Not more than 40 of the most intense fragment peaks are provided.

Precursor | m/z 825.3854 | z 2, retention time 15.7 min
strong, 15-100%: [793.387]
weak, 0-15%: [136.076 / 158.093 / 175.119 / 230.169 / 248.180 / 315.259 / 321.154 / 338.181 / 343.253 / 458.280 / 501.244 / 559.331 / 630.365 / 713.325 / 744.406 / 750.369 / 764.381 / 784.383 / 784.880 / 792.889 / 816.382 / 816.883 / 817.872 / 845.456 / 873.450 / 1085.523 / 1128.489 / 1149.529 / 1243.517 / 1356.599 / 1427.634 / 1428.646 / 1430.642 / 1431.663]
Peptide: [TMT6plex]-IDTANEM[Oxidation]EYYR 0.99
Formula: C68[13C]4H109N16[15N]O25S
Backbone bonds with an ion: 9 of 10
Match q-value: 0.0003
Residues whose order the peaks leave open: M7-E8
Peak assignments:
136.08  imm(Y)
158.09  y1-NH3
175.12  y1
230.17  whole tag
315.26  a1
321.15  y2-NH3
338.18  y2
343.25  b1
458.28  b2
501.24  y3
559.33  b3
630.37  b4
713.33  y5-CH4SO
744.41  b5
793.39  prec-CH4SO(2+)
816.38  prec-H2O(2+)
845.46  a6
873.45  b6
1085.52  b8-CH4SO
1128.49  y9-CH4SO
1149.53  b8
1243.52  y10-CH4SO

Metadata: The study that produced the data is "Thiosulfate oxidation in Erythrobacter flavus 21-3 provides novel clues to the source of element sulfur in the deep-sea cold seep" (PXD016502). Taxonomy: Qipengyuania flava. Experimental condition: strain: 21-3; genome: CP032228; material: cells; genotype: wild type; medium: 2216E marine broth in artificial seawater. The digesting enzyme was trypsin. MS/MS on Q Exactive Plus, fragmentation by HCD.